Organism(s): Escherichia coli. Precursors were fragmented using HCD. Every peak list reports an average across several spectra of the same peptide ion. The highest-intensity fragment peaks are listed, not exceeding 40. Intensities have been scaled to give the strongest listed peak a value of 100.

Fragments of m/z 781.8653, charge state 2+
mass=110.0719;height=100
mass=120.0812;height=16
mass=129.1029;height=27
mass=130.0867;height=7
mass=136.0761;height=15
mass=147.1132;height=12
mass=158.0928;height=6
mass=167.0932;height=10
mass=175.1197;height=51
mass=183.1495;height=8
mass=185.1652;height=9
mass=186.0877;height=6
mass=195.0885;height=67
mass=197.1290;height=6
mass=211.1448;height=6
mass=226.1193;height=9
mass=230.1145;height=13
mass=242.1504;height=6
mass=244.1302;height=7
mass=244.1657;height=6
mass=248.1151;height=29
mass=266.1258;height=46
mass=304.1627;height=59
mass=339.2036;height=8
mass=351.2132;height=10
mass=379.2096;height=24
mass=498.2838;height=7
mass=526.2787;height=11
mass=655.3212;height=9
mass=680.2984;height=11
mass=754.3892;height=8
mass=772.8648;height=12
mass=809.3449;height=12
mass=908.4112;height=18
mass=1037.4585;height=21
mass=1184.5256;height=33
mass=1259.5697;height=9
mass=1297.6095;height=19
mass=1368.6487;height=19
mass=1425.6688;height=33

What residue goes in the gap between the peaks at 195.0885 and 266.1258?
The gap comes to 71.0373. The residue that fits is alanine (A), residue mass 71.0371.

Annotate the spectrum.
175.1197 y1 +R
304.1627 y2 +E
680.2984 y5 +FND
809.3449 y6 +E
908.4112 y7 +V
1037.4585 y8 +E
1184.5256 y9 +F
1297.6095 y10 +L
1368.6487 y11 +A
1425.6688 y12 +G
195.0885 b2 +HG
266.1258 b3 +A
379.2096 b4 +L
526.2787 b5 +F
655.3212 b6 +E
754.3892 b7 +V
1259.5697 b11
158.0928 y1-NH3
248.1151 b3-H2O
167.0932 a2
351.2132 a4
498.2838 a5
772.8648 p-H2O^2
242.1504 GAL internal
110.0719 H immonium
120.0812 F immonium

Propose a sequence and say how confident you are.
* HGALFEVEFNDER - very high, 99%